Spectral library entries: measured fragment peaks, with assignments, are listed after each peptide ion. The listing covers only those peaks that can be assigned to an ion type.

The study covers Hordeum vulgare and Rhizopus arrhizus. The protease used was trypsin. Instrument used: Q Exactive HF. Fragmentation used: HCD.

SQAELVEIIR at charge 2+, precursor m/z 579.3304
```text
86.097   100 <imm(L/I)>;
216.098   88 <b2>;
942.568   79 <y8>;
629.396   51 <y5>;
742.485   50 <y6>;
175.119   40 <y1>;
871.520   31 <y7>;
530.329   23 <y4>;
199.070   20 <b2-NH3>;
401.283   20 <y3>;
84.045   17 <imm(E-H2O)>;
101.071   17 <imm(Q)>
```
Estimated confidence: 99%